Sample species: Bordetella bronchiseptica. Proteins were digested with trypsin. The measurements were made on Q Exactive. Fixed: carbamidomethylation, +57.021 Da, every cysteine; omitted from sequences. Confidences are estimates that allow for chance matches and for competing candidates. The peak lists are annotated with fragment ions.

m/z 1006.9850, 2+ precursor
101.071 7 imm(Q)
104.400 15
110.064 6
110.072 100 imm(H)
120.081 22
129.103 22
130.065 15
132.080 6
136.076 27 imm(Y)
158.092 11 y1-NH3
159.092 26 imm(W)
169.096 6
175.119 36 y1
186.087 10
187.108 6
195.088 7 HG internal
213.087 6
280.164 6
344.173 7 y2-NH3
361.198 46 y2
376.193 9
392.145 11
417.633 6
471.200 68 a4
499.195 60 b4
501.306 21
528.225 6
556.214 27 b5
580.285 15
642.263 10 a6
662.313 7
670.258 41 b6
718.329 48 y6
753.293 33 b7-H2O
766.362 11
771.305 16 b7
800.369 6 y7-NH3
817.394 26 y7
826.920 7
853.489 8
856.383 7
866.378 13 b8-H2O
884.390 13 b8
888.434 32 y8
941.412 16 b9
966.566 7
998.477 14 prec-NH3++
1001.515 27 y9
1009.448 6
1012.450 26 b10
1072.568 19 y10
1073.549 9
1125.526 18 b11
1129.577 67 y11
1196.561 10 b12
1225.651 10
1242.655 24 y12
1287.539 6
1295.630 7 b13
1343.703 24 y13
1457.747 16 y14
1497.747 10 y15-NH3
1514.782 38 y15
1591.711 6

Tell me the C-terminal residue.
Arginine, R.

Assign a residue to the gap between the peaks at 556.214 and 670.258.
The two peaks differ by 114.044; this matches asparagine (N), residue mass 114.043.

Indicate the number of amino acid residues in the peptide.
19 residues.

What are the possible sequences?
[Gln->pyro-Glu]-QSYHGNTLGALAVGGNEWR 0.99

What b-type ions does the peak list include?
b4, b5, b6, b7, b8, b9, b10, b11, b12 and b13.